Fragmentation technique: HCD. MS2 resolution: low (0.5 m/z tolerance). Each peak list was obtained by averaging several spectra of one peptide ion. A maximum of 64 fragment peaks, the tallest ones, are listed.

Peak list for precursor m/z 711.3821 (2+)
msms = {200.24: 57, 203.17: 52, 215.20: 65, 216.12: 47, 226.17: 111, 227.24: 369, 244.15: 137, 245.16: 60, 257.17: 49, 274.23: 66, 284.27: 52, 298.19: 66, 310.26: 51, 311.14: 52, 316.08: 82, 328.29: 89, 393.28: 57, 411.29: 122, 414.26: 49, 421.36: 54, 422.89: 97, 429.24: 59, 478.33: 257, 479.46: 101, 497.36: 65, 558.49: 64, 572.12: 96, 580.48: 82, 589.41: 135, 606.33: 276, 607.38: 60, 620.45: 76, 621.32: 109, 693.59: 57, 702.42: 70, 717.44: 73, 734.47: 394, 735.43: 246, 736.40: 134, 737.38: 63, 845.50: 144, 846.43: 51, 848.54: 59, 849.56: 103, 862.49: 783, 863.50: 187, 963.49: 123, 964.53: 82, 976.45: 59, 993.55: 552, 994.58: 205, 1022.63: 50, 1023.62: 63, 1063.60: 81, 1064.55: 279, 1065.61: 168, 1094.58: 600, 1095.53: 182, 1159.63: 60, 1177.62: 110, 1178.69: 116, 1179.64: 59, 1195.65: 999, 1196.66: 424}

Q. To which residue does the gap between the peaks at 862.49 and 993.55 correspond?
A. Difference 131.06, in line with methionine (M) (residue mass 131.04).

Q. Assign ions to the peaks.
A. b2 (227.24), y2-17 (257.17), y2 (274.23), b3-18 (310.26), b3 (328.29), b4-18 (411.29), y3 (421.36), b4 (429.24), y4 (478.33), y4 iso1 (479.46), y8^2 (497.36), y5-17 or y10-18^2 (589.41), y5 (606.33), y5 iso1 (607.38), parent-18^2 (702.42), y6-17 (717.44), y6 (734.47), y6 iso1 (735.43), y7-17 (845.50), y7-17 iso1 (846.43), y7 (862.49), y7 iso1 (863.50), y8-17 (976.45), y8 (993.55), y8 iso1 (994.58), y9 (1094.58), y9 iso1 (1095.53), y10-18 (1177.62), y10-17 (1178.69), y10-17 iso1 (1179.64), y10 (1195.65), y10 iso1 (1196.66)

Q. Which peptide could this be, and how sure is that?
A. LLTTMQQQGFVR
Posterior probability: 0.99